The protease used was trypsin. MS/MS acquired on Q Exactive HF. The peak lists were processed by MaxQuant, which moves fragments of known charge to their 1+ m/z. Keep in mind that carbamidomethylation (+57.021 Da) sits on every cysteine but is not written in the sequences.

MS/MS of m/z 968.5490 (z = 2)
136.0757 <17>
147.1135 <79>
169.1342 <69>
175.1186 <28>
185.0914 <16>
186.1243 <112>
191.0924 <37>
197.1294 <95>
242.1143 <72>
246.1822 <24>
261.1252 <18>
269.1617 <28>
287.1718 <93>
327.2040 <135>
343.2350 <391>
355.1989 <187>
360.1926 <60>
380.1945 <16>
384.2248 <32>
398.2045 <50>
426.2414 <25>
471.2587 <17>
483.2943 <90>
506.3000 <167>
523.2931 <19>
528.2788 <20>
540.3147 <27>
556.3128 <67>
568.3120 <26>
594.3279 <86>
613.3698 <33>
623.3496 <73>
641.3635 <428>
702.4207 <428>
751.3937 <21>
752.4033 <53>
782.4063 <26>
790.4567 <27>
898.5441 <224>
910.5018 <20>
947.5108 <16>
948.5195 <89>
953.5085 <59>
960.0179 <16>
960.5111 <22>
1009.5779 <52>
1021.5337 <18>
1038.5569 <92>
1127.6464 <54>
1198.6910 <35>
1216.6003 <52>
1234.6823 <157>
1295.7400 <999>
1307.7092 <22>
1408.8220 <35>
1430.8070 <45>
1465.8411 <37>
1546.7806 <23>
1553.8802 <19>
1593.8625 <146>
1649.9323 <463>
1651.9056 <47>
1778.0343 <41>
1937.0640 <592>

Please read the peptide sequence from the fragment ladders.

The precursor ion (m/z 968.5490, charge 2+) has a neutral mass of 1935.083 Da.

The y ladder begins at 19.018 (water plus a proton) and is read from the C-terminus:
y1 147.1135: +128.0957 = K
y2 246.1822: +99.0687 = V
y3 343.2350: +97.0528 = P
y4 506.3000: +163.0650 = Y
y6 702.4207: +196.1207 = a mass that would fit P + V
y8 898.5441: +196.1234 = a mass that would fit P + V
y10 1127.6464: +229.1023 = a mass that would fit Q + T
y11 1198.6910: +71.0446 = A
y12 1295.7400: +97.0490 = P
y13 1408.8220: +113.0820 = L/I
y14 1465.8411: +57.0191 = G
y16 1649.9323: +184.0912 = a mass that would fit P + S
y17 1778.0343: +128.1020 = K
Going from the last y ion to the whole peptide (MH+): 158.06 = a mass that would fit A + S, or G + T

b ions read from the N-terminal end; the starting point is a proton (1.007):
b 287.1718: +286.1645 = an unassigned stretch
b 384.2248: +97.0530 = P
b 471.2587: +87.0339 = S
b 528.2788: +57.0201 = G
b 641.3635: +113.0847 = L/I
b 910.5018: +269.1383 = an unassigned stretch
b 1038.5569: +128.0551 = Q
b 1234.6823: +196.1254 = a mass that would fit P + V
b 1430.8070: +196.1247 = a mass that would fit P + V
b 1593.8625: +163.0555 = Y
Spacing between the final b ion and MH+ minus water: 324.22 = an unassigned stretch

Given the precursor mass, the b ion at 910.5018 and the y ion at 1127.6464 break bonds that are 101.05 apart: T

So far the sequence reads (158.06 Da)KPSGLPATQ(196.1254 Da)(196.1247 Da)YPVK, with masses in place of the unread parts. Leu and Ile weigh the same, so both are written L.

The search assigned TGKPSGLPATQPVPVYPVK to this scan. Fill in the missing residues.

158.06 Da is TG, whose residues add up to 158.069.
196.1254 Da is PV, whose residues add up to 196.121.
196.1247 Da is PV, whose residues add up to 196.121.
The peptide's calculated mass is 1935.083 Da.

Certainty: 0.99
Labelled peaks: 136.0757 = immonium Y, 147.1135 = y(1)+, 169.1342 = int(PV-CO), 185.0914 = int(PS), 186.1243 = int(GK), 197.1294 = int(PV), 242.1143 = int(PSG), 246.1822 = y(2)+, 261.1252 = int(YP), 269.1617 = b(3)-H2O+, 287.1718 = b(3)+, 343.2350 = y(3)+, 355.1989 = int(PSGL), 360.1926 = int(PVY), 384.2248 = b(4)+, 398.2045 = int(PATQ), 471.2587 = b(5)+, 506.3000 = y(4)+, 523.2931 = int(PSGLPA), 528.2788 = b(6)+, 556.3128 = int(PVPVY), 568.3120 = b(12)++, 594.3279 = int(PATQPV), 613.3698 = a(7)+, 623.3496 = b(7)-H2O+, 641.3635 = b(7)+, 702.4207 = y(6)+, 898.5441 = y(8)+, 910.5018 = b(10)+, 1009.5779 = y(9)-NH3+, 1021.5337 = b(11)-NH3+, 1038.5569 = b(11)+, 1127.6464 = y(10)+, 1198.6910 = y(11)+, 1234.6823 = b(13)+, 1295.7400 = y(12)+, 1408.8220 = y(13)+, 1430.8070 = b(15)+, 1465.8411 = y(14)+, 1593.8625 = b(16)+, 1649.9323 = y(16)+, 1778.0343 = y(17)+